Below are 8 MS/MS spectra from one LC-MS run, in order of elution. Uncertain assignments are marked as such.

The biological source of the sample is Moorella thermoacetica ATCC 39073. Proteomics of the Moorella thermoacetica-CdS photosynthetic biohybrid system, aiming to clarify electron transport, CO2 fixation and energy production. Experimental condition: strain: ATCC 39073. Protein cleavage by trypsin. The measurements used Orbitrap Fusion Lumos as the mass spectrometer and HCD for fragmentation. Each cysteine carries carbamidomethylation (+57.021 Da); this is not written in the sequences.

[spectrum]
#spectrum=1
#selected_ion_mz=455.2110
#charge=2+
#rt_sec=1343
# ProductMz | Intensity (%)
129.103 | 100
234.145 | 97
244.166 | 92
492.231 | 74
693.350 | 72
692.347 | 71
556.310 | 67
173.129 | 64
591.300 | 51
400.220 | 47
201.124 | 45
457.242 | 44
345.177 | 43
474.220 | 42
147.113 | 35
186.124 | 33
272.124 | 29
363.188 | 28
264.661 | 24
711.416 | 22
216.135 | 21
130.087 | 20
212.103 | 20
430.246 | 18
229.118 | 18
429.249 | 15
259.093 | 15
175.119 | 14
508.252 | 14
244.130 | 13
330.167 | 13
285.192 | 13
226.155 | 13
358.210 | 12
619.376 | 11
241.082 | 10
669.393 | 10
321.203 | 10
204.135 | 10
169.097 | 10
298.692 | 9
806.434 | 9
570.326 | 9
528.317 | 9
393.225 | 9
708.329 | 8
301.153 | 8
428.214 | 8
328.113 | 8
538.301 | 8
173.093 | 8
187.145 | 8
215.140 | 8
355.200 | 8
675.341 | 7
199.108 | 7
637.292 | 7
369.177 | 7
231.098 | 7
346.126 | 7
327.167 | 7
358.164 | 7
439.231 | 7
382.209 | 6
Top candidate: EAAEDFAR at M+1
Reliability: leaning
Competing matches: n/a
Annotated peaks: y1 175.12, y3 393.23, y4 508.25, y5 637.29, y6 708.33, b3 272.12, a2 173.09, a3 244.13

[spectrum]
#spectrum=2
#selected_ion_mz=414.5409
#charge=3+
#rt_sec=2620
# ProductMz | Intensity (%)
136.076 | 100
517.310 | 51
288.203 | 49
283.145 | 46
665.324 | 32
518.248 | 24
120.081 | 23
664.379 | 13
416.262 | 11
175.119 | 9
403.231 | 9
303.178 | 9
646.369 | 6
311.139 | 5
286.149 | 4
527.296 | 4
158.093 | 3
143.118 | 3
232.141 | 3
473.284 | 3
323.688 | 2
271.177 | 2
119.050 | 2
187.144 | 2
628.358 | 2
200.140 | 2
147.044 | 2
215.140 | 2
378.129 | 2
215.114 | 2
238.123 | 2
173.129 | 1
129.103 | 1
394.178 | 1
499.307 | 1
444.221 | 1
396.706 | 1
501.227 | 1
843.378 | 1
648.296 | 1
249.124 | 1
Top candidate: unknown

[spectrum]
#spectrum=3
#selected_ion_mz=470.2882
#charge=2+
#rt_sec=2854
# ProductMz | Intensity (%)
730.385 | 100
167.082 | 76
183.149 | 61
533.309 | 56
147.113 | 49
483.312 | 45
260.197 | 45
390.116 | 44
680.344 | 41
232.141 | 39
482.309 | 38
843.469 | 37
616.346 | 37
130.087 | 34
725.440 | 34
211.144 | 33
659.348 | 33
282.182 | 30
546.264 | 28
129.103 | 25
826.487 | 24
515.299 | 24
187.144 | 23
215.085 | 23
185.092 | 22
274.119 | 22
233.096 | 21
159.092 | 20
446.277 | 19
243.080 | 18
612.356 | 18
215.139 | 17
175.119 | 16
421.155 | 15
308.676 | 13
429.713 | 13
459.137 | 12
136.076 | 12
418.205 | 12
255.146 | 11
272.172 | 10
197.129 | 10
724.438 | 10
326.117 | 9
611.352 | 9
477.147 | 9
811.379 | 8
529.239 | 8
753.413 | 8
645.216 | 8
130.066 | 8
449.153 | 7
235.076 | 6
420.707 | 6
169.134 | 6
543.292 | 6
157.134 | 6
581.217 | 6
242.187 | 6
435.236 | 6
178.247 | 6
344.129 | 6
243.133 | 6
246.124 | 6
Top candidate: ITIEPLPR at M+1
Reliability: fairly confident
Competing matches: n/a
Matched intensity: 14%
Bonds covered: 5 of 7
Residues the ladder does not order: I1-T2, P5-L6
Annotated peaks: y1 175.12, y2 272.17, y4 482.31, y5 611.35, y6 724.44, b2 215.14, y2-NH3 255.15, b2-H2O 197.13, a2 187.14, y5+i 612.36, y6+i 725.44

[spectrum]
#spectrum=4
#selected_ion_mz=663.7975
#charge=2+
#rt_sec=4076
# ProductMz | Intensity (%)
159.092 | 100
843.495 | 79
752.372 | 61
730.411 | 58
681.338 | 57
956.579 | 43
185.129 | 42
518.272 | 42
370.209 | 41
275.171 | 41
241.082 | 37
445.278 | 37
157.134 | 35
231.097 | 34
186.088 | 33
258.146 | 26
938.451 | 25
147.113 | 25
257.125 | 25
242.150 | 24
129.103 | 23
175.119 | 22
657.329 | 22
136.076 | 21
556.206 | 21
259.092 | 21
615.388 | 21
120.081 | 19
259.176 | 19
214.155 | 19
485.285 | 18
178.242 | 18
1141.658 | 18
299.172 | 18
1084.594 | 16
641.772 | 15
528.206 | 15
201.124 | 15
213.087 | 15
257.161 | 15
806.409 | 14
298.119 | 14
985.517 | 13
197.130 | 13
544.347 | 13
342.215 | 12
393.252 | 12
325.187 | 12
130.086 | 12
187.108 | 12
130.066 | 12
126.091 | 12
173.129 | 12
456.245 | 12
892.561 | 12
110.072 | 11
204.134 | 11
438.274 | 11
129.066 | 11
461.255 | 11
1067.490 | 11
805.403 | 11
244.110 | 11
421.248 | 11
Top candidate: EEEWAYGWQK at M+1
Reliability: confident
Competing matches: n/a
Matched intensity: 38%
Bonds covered: 8 of 9
Residues the ladder does not order: none
Annotated peaks: y1 147.11, y2 275.17, y3 461.26, y4 518.27, y5 681.34, y6 752.37, y7 938.45, y8 1067.49, b2 259.09, y1-H2O 129.10, y1-NH3 130.09, y2-H2O 257.16, y2-NH3 258.15, b2-H2O 241.08, b4-H2O 556.21, a2 231.10, imm. Y 136.08, imm. W 159.09

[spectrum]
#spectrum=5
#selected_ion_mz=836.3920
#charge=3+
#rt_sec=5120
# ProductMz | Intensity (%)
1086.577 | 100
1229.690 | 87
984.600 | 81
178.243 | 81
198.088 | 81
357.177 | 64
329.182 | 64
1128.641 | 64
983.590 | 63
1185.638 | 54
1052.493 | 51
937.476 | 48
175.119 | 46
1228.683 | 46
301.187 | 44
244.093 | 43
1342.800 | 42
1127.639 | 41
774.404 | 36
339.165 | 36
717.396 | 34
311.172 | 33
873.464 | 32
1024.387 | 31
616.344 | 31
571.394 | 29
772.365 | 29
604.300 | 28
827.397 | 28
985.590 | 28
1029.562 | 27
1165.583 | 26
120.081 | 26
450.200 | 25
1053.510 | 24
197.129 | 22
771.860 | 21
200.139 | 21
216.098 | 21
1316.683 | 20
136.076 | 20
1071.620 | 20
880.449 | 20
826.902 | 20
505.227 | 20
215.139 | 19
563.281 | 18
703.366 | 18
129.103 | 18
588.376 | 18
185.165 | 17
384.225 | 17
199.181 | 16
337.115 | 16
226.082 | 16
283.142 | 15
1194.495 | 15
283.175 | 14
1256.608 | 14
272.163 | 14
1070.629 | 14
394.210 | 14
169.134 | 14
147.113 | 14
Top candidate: TAMSHGYEM(ox)IGFLDGYTGVVEGR at M+1
Reliability: tentative
Competing matches: TAM(ox)SHGYEMIGFLDGYTGVVEGR at M+1 (doubtful)
Annotated peaks for the leading candidate: y1 175.12, y6 616.34, y7 717.40, y8 880.45, y9 937.48, y10 1052.49, y11 1165.58, b9 1024.39, b11 1194.50, imm. F 120.08, imm. Y 136.08

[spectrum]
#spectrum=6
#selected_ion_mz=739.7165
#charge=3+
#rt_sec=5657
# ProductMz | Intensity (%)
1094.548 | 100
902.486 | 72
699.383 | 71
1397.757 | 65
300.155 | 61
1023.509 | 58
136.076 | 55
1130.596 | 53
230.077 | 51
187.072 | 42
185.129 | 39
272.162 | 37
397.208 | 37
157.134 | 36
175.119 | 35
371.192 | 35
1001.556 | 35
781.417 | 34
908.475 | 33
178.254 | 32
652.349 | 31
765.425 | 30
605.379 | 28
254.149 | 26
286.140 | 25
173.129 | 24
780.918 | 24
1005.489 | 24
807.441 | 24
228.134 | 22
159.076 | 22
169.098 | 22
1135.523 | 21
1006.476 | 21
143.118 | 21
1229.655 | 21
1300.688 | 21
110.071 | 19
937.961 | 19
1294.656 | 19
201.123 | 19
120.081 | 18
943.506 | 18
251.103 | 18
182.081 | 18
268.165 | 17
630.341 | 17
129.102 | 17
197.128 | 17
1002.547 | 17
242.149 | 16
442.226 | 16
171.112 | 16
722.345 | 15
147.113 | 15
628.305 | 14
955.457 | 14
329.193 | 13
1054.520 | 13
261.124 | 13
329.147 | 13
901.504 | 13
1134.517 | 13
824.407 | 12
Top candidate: DALAAVDYPAVEVHLSNIYR at M+1
Reliability: confident
Competing matches: n/a
Matched intensity: 60%
Bonds covered: 14 of 19
Residues the ladder does not order: D1-A2, V6-D7, S16-Y19
Annotated peaks: y1 175.12, y5 652.35, y6 765.43, y7 902.49, y8 1001.56, y9 1130.60, y10 1229.66, y11 1300.69, y12 1397.76, y12²⁺ 699.38, y13²⁺ 780.92, b2 187.07, b3 300.16, b4 371.19, b5 442.23, a2 159.08, a3 272.16, internal AV-CO 143.12, internal AL-CO 157.13, internal PA 169.10, internal AV 171.11, internal LS-CO 173.13, internal AL 185.13, internal LS 201.12, internal NI 228.13, internal AAV 242.15, internal YP 261.12, internal PAV 268.17, internal AVD 286.14, internal PAVE 397.21, imm. H 110.07, imm. Y 136.08, y13²⁺+i 781.42

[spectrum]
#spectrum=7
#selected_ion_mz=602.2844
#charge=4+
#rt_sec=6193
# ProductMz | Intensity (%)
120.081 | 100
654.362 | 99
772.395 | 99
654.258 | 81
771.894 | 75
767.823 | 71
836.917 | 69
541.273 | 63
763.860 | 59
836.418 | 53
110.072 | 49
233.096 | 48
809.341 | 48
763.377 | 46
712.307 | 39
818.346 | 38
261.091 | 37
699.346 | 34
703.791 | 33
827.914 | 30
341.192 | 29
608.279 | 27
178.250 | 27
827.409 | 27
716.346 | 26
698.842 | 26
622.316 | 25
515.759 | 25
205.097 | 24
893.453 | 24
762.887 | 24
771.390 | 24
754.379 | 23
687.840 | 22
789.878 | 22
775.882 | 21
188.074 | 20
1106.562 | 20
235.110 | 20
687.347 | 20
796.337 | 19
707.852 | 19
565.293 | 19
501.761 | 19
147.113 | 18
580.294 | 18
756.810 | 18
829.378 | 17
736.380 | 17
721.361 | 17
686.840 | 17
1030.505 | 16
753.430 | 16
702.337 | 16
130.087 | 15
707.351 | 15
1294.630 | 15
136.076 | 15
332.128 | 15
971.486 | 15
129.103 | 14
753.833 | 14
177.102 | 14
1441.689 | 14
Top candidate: EPGSLGEPLYEDVQTVLAEHGK and a calcium ion in place of two protons (+37.947 Da), position not fixed by the fragments
Reliability: tentative
Competing matches: n/a
Annotated peaks: y1 147.11, y3 341.19, y5 541.27, y6 654.36, y7 753.43, y1-H2O 129.10, y1-NH3 130.09, imm. H 110.07, imm. Y 136.08

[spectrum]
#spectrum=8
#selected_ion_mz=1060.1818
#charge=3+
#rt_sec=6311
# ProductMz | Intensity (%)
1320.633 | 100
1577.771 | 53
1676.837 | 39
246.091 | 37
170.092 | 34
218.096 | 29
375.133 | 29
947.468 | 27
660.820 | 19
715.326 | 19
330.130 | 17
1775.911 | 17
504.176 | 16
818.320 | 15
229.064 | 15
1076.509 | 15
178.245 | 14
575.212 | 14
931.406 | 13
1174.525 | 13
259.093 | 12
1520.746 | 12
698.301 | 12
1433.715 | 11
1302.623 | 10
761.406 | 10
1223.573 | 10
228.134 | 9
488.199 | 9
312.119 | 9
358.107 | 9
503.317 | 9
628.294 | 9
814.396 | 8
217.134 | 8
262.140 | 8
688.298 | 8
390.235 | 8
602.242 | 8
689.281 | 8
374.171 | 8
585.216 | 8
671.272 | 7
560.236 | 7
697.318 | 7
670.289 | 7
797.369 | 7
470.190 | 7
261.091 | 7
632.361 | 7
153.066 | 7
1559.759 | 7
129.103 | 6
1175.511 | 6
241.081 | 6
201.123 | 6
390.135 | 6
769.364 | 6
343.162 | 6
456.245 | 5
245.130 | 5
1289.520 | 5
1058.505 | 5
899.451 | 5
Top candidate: NMEEALSGDDLNLVVGSLPFEGEEELKDK at M+1
Reliability: confident
Competing matches: n/a
Matched intensity: 76%
Bonds covered: 20 of 28
Residues the ladder does not order: N1-M2, S7-N12, G22-E23, D28-K29
Annotated peaks: y2 262.14, y3 390.24, y4 503.32, y5 632.36, y6 761.41, y8 947.47, y9 1076.51, y10 1223.57, y11 1320.63, y11²⁺ 660.82, y12 1433.72, y13 1520.75, y14 1577.77, y15 1676.84, y16 1775.91, b2 246.09, b3 375.13, b4 504.18, b5 575.21, b6 688.30, b12 1289.52, y1-H2O 129.10, y9-H2O 1058.51, y11-H2O 1302.62, y14-H2O 1559.76, b2-NH3 229.06, b3-NH3 358.11, b6-H2O 670.29, b6-NH3 671.27, a2 218.10, internal LS 201.12, internal PF-CO 217.13, internal LN 228.13, internal EE-H2O 241.08, internal PF 245.13, internal EE 259.09, internal ME 261.09, internal EEA-H2O 312.12, internal EEA 330.13, internal DLN 343.16, internal PFE 374.17, internal MEE 390.14, internal DLNL 456.25, internal PFEGE 560.24, internal PFEGEE 689.28